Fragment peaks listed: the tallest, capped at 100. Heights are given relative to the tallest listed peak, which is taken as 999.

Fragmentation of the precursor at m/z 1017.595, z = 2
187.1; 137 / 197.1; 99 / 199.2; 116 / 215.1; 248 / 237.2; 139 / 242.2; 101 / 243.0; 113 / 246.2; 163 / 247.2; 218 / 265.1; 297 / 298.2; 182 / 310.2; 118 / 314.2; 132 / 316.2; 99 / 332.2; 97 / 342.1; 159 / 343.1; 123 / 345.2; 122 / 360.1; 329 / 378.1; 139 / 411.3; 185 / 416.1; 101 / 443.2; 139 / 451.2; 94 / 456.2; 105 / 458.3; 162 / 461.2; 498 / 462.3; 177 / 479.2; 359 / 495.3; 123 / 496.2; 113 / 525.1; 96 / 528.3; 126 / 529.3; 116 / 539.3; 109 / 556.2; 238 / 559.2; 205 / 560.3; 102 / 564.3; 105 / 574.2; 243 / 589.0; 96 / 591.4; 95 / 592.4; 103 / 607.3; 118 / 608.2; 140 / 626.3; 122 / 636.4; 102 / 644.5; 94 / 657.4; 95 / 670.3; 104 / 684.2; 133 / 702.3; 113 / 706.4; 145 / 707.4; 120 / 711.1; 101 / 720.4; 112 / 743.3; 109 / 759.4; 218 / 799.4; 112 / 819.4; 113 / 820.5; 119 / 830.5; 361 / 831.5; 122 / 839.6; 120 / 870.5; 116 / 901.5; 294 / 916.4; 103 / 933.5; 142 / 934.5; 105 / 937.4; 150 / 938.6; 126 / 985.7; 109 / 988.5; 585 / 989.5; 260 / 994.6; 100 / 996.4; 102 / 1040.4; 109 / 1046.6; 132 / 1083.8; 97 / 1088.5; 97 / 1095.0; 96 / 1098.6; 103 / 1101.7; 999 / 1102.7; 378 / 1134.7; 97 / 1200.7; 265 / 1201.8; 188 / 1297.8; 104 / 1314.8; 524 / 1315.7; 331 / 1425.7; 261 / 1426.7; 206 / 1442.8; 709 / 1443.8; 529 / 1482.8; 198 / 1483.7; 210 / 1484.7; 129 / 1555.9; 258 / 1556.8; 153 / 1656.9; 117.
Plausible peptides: {"YTLTIQNVLSAASLTLVVK": "very high, 99%"}
Formula: C93H160N22O28
Calculated mass: 2033.1772 Da
Fragment ions:
ion	m/z
y2	246.2
b2	265.1
y3	345.2
b3-H2O	360.1
b3	378.1
a4 or y9++	451.2
y4	458.3
b4-H2O	461.2
b4-H2O 13C	462.3
b4	479.2
y5	559.2
y5 13C	560.3
a5	564.3
b5-H2O	574.2
b5	592.4
b6-H2O	702.3
b6	720.4
y7	759.4
y8	830.5
y8 13C	831.5
y9	901.5
b8-NH3	916.4
b8	933.5
b8 13C	934.5
y10	988.5
y10 13C	989.5
b9	1046.6
y11	1101.7
y11 13C	1102.7
y12	1200.7
y12 13C	1201.8
y13-NH3	1297.8
y13	1314.8
y13 13C	1315.7
y14-NH3	1425.7
y14-NH3 13C	1426.7
y14	1442.8
y14 13C	1443.8
y15	1555.9
y15 13C	1556.8
y16	1656.9

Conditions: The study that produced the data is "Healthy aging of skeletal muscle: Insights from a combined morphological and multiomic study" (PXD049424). Taxon: Homo sapiens. The sample: material: skeletal muscle biopsy; clinical group: healthy (no neuromuscular disorder); extract: whole tissue protein lysate, tryptic digest. The proteins had been digested by trypsin. Instrument used: Orbitrap Fusion Lumos. Fragmentation used: HCD. Fragment tolerance: 0.5 m/z.